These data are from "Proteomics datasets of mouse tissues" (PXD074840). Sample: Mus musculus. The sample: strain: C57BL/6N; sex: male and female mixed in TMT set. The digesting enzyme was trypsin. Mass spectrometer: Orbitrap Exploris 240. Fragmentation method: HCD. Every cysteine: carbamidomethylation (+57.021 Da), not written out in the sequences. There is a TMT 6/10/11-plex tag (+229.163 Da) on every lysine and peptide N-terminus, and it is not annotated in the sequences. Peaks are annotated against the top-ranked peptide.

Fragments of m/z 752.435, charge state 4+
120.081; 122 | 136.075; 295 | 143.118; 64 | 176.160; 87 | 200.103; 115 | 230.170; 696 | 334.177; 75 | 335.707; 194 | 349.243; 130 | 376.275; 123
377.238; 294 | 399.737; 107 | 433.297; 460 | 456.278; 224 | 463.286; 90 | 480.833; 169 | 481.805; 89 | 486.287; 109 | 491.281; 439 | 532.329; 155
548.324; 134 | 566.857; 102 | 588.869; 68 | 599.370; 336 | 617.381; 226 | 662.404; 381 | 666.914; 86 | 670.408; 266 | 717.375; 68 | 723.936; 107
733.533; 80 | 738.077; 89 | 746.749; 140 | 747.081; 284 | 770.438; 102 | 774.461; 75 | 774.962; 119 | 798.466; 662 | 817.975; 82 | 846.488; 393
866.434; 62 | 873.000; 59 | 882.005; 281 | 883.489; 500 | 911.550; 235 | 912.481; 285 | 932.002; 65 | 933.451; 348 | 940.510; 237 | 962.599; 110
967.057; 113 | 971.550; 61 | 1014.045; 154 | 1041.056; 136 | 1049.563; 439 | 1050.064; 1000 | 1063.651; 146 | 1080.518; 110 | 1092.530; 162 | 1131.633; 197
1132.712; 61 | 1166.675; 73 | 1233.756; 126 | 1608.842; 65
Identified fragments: 376.275 is y1, 733.533 is y2, 480.833 is y4++, 1132.712 is y6, 566.857 is y6++, 1233.756 is y7, 617.381 is y7++, 666.914 is y8++, 723.936 is y9++, 774.461 is y10++, 817.975 is y11++, 846.488 is y12++, 882.005 is y13++, 967.057 is y15++, 486.287 is b3, 599.370 is b4, 670.408 is b5, 798.466 is b6, 911.550 is b7, 1131.633 is b9, 873.000 is y13-H2O++, 334.177 is int LYG, 136.075 is Y immonium, 230.170 is cleaved tag, 774.962 is y10++ iso1
Leading candidate: QAGIAQLYGIAGSTNVTGDQVKK - 99%
Elemental formula: C124[13C]12H227N32[15N]3O40
Calculated monoisotopic mass: 3005.7118 Da
Matched intensity: 39%
Backbone bonds with an ion: 18 of 22
Species: Mus musculus
Neutral mass: 3005.711 Da